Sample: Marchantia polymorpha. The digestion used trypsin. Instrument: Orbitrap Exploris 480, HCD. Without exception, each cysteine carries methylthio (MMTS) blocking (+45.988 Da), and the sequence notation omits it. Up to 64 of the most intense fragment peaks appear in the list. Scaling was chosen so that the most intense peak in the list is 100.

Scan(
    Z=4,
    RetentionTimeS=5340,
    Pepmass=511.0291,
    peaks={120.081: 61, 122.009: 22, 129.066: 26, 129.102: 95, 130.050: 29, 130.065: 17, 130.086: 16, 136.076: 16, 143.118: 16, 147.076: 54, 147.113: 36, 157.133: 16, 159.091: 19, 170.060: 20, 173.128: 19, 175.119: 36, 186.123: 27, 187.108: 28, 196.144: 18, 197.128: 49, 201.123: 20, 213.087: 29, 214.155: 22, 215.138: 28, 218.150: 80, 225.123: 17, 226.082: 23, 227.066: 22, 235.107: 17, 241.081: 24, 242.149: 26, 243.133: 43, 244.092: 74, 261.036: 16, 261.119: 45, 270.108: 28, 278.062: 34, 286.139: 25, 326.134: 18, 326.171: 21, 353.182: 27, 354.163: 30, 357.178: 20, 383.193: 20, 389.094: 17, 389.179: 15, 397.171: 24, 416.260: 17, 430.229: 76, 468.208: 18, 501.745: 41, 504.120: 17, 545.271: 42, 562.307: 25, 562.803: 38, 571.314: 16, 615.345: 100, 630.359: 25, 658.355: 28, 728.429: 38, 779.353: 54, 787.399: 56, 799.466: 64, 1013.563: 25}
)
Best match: KFPN[Deamidated]GLEIQDVAIGKPDAK
P(correct): 0.95
Other candidates: none in contention
Modifications: deamidation on N4 | Formula: C92H149N23O29 | Calculated mass: 2040.0892 Da | Precursor error: -0.9 ppm | Intensity explained: 47% | Backbone bonds with an ion: 11 of 18 | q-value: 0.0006 | Observed mass: 2040.087 Da
Matched peaks: 120.081 immonium F, 129.102 y1-H2O, 130.086 y1-NH3, 147.113 y1, 201.123 y2-NH3, 218.150 y2, 242.149 internal AIG, 270.108 internal PN[Deamidated]G, 286.139 internal N[Deamidated]GL, 357.178 internal IQD, 383.193 internal PN[Deamidated]GL, 430.229 y4, 545.271 b5, 562.307 y11-H2O²⁺, 562.803 y11-NH3²⁺, 571.314 y11²⁺, 615.345 y6, 630.359 a6, 658.355 b6, 728.429 y7, 787.399 b7, 799.466 y8, 1013.563 y10